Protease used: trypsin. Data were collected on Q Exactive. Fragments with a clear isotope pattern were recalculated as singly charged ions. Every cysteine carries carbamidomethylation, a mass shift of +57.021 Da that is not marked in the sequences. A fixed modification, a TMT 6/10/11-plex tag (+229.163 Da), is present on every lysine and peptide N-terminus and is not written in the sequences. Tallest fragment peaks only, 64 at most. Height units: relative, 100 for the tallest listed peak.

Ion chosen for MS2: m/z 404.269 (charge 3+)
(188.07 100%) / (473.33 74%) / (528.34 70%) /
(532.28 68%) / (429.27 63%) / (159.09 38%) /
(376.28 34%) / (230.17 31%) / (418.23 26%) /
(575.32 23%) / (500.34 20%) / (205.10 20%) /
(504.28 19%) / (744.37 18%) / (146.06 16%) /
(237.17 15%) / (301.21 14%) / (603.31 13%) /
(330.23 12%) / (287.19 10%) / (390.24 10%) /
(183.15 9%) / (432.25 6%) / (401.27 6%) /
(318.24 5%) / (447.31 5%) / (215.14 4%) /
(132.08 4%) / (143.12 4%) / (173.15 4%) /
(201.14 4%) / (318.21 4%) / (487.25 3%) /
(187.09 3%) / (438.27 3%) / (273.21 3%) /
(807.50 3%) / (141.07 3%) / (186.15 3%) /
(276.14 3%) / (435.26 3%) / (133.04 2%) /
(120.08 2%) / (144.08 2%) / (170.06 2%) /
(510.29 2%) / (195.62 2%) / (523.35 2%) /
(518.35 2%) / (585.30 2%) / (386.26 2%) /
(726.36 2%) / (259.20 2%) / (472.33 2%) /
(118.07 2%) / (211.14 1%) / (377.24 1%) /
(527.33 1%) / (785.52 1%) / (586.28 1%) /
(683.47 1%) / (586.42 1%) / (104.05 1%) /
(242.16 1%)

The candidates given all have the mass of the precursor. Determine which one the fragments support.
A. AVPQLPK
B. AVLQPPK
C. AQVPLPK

C

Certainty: secure, 99%
Matched peaks: {"376.28": "y_1 +K", "473.33": "y_2 +P", "237.17": "y_2++", "586.42": "y_3 +L", "683.47": "y_4 +P", "301.21": "b_1 +A", "429.27": "b_2 +Q", "528.34": "b_3 +V", "273.21": "a_1", "401.27": "a_2", "500.34": "a_3", "230.17": "whole tag"}